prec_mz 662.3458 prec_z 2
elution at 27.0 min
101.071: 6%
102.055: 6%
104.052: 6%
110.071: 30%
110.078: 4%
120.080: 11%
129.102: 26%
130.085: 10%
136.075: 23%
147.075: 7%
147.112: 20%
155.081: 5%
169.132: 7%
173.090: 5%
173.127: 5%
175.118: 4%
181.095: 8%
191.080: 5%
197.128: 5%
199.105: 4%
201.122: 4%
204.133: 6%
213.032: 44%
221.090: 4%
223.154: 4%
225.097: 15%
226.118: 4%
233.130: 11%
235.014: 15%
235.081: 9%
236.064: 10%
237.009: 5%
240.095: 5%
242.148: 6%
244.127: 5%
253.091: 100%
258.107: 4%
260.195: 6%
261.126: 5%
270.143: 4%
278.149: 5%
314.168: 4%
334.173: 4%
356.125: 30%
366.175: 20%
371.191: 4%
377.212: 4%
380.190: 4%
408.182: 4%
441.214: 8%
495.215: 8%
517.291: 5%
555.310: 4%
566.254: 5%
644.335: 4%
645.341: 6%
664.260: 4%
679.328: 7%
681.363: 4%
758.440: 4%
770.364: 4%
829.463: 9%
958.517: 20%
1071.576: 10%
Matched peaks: -
Rank 1: none found

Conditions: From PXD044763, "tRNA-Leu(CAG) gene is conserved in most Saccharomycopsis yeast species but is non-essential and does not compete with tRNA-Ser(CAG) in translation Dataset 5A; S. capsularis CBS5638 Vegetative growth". The sample derives from Saccharomycopsis capsularis. Sample conditions: strain: CBS5638; material: cells; time: 3 days (vegetative growth); medium: YPD agar. Protease used: trypsin. Spectra from Q Exactive, fragmentation method HCD.